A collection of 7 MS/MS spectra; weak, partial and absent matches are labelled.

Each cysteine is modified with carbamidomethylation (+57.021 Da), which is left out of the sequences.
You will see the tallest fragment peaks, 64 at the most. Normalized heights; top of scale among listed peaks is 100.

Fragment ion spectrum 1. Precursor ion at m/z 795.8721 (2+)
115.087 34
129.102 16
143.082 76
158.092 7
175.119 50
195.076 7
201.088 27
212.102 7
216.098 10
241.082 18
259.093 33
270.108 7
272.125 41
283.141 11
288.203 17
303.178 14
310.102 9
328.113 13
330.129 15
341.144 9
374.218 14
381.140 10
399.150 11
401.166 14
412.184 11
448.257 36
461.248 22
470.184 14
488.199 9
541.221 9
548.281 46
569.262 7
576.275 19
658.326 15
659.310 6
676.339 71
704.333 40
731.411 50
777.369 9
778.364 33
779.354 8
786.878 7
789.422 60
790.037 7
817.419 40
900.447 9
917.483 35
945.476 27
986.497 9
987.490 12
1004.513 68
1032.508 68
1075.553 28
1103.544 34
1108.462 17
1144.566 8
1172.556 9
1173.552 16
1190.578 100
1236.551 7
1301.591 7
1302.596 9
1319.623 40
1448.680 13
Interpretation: AAEESAS(fo)QIQSSAQR, 80%
Observed mass: 1589.730 Da
Peak assignments:
115.087 a2
143.082 b2
158.092 y1-NH3
175.119 y1
201.088 internal AE
216.098 internal QS
241.082 internal EE-H2O
259.093 internal EE
272.125 b3
303.178 y2
330.129 internal AEE
374.218 y3
401.166 b4
461.248 y4
470.184 b5-H2O
488.199 b5
541.221 b6-H2O
548.281 y5
658.326 y6-H2O
659.310 y6-NH3
676.339 y6
789.422 y7
900.447 y8-NH3
917.483 y8
1032.508 y9
1103.544 y10
1173.552 y11-NH3
1190.578 y11
1302.596 y12-NH3
1319.623 y12

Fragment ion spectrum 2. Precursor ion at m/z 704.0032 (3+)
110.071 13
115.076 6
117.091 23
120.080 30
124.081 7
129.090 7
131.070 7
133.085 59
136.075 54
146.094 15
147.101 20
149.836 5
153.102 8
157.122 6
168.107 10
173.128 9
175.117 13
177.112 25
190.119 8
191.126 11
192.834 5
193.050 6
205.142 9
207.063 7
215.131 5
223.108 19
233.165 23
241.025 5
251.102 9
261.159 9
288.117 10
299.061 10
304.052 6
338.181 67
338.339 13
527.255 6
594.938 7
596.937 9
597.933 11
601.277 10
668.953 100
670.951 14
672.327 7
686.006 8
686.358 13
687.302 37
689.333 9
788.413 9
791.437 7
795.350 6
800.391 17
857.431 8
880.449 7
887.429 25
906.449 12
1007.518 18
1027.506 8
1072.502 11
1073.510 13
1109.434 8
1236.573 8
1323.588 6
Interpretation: FLGN(deam)QQVSYGQSLSFDYR, 45% or FLGNQQ(deam)VSYGQSLSFDYR, 20% or FLGNQ(deam)QVSYGQSLSFDYR, 20%
The fragments leave the site open.
Observed mass: 2108.988 Da
Peak assignments, taking the likeliest candidate:
120.080 imm. F
136.075 imm. Y
175.117 y1
233.165 a2
261.159 b2
338.181 y2
687.302 y5
689.333 b6
800.391 y6
857.431 b8-H2O
887.429 y7
1072.502 y9
1073.510 y9+i

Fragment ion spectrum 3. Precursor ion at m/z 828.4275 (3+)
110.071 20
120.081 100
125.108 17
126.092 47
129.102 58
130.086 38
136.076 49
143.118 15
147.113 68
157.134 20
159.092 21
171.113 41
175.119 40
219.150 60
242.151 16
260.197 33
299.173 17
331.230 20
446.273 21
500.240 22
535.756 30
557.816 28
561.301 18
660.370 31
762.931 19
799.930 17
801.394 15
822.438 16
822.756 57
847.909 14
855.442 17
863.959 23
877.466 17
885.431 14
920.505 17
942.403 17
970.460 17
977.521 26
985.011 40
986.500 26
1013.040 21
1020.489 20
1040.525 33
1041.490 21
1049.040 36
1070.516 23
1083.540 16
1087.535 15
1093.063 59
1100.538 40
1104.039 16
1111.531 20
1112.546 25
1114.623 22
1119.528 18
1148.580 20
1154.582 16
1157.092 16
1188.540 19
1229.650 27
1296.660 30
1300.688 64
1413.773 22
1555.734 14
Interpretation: (ac)-KQCANLQNAIADAEQRGELALK, 90%
Modifications: acetylation on the N-terminus
Monoisotopic mass: 2482.2598 Da
Bonds covered: 16 of 21
Observed mass: 2482.261 Da
Peak assignments:
129.102 y1-H2O
130.086 y1-NH3
143.118 a1
147.113 y1
171.113 b1
242.151 internal LQ
260.197 y2
299.173 b2
331.230 y3
500.240 b8^2
535.756 b9^2
557.816 y10^2
799.930 y15^2
822.756 prec-NH3^3
855.442 y16-NH3^2
863.959 y16^2
885.431 b7
920.505 y17^2
977.521 y18^2
1013.040 y19^2
1020.489 b18^2
1070.516 b9
1093.063 y20^2
1104.039 b20-NH3^2
1112.546 b20^2
1114.623 y10
1148.580 y21-NH3^2
1157.092 y21^2
1229.650 y11
1300.688 y12
1413.773 y13

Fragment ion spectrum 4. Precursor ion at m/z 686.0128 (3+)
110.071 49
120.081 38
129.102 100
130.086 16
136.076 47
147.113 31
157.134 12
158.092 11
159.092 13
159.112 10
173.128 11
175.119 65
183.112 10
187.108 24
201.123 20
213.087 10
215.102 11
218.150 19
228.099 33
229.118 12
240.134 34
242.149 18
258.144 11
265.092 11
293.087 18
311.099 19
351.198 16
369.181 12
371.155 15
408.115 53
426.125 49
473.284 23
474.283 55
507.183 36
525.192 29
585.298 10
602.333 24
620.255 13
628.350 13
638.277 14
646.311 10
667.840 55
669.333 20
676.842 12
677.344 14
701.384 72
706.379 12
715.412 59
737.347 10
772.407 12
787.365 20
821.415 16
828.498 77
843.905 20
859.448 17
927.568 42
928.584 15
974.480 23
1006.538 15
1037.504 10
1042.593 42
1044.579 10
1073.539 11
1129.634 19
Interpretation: (ac)-GQVGGQVSVEVDSAPGTDLAK, 35%
Observed mass: 2055.017 Da
Peak assignments:
129.102 y1-H2O
130.086 y1-NH3
147.113 y1
201.123 y2-NH3
218.150 y2
228.099 b2
351.198 y7^2
701.384 y7
737.347 b8-H2O
859.448 y9
974.480 y10
1073.539 y11

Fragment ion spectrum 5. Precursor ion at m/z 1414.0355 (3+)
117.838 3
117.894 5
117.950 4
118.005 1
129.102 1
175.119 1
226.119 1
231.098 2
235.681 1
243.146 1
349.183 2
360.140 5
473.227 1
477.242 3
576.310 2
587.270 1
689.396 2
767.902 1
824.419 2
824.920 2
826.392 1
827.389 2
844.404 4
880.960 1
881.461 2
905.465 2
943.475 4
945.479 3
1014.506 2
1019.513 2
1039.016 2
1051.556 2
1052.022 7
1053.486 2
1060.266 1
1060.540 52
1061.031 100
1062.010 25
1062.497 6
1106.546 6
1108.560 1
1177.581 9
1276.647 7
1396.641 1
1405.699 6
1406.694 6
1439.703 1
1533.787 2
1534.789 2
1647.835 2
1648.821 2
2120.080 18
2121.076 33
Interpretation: no reliable match
Observed mass: 4239.085 Da

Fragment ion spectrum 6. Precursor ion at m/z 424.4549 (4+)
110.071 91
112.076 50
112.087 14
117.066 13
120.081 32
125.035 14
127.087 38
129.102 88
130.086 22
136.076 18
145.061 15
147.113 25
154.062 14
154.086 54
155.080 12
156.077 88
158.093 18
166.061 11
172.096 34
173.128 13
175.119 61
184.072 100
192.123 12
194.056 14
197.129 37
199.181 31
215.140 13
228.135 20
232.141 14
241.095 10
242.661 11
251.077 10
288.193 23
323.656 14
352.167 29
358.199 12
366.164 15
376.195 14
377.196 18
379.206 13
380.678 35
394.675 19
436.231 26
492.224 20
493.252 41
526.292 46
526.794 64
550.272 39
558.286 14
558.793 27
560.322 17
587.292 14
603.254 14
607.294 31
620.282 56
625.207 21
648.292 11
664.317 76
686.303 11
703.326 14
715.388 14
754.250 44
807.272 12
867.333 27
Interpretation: no reliable match
Observed mass: 1693.790 Da

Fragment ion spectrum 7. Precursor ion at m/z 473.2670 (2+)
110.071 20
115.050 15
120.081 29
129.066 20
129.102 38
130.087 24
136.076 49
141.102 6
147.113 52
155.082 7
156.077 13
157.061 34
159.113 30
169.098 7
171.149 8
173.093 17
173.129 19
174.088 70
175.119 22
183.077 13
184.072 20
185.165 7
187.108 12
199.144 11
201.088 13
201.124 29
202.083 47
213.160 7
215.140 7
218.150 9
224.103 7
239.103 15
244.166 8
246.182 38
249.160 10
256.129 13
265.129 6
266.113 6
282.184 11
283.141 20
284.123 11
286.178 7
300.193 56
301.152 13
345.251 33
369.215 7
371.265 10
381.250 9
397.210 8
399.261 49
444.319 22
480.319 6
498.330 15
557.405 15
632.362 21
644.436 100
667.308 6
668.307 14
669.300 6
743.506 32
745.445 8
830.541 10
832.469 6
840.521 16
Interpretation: (ac)-ASITALEAK, 85%
Modifications: acetylation on the N-terminus
Monoisotopic mass: 944.5179 Da
Bonds covered: 4 of 8
Observed mass: 944.519 Da
Peak assignments:
129.102 y1-H2O
130.087 y1-NH3
147.113 y1
173.093 a2
183.077 b2-H2O
201.088 b2
201.124 y2-NH3
218.150 y2
286.178 a3
397.210 b4-H2O
632.362 y6
745.445 y7

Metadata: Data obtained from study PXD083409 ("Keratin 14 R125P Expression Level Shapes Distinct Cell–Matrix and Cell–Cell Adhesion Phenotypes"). The specimen is from Homo sapiens. Cells grown 72 h, crosslinked with DTBP, lysed in RIPA, cell bodies washed off, adhesion complexes scraped, acetone-precipitated, in-gel trypsin digested; nanoLC-MS/MS (UltiMate 3000, Q Exactive HF, 60 min gradient), Mascot/Scaffold spectral counting. Proteins were cut into peptides with trypsin. Spectra from Q Exactive HF.